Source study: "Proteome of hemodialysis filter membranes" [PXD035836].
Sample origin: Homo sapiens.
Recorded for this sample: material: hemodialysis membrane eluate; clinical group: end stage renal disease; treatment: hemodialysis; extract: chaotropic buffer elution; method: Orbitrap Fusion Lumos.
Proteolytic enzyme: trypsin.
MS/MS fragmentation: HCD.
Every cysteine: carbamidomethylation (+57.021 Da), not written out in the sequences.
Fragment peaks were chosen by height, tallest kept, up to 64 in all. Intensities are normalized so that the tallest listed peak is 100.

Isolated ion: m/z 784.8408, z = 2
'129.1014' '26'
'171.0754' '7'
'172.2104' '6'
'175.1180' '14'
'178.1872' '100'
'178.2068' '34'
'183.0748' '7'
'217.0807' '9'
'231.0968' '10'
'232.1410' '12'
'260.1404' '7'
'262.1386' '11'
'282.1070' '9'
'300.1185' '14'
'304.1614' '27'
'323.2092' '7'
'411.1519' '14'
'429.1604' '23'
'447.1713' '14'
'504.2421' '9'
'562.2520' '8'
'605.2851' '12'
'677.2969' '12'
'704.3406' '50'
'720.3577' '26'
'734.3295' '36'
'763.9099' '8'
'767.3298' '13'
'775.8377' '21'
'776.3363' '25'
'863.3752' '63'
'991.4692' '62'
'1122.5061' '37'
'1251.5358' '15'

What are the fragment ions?
175.1180 = y1 +R; 304.1614 = y2 +E; 504.2421 = y4 +AE; 605.2851 = y5 +T; 734.3295 = y6 +E; 863.3752 = y7 +E; 991.4692 = y8 +K; 1122.5061 = y9 +M; 1251.5358 = y10 +E; 217.0807 = b2 +ES; 447.1713 = b4 +TE; 300.1185 = b3-H2O; 429.1604 = b4-H2O; 775.8377 = precursor-H2O(2+); 776.3363 = precursor-NH3(2+); 231.0968 = internal TE; 260.1404 = internal MK

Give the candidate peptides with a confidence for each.
ESTEMKEETAEER 99%

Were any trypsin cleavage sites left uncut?
The chain stayed uncut after K6, which makes 1.

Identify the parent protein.
E3 ubiquitin-protein ligase RNF123 (RNF123, Q5XPI4), residues 468 to 480.

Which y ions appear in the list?
y1, y2, y4, y5, y6, y7, y8, y9 and y10.

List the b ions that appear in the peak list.
b2 and b4.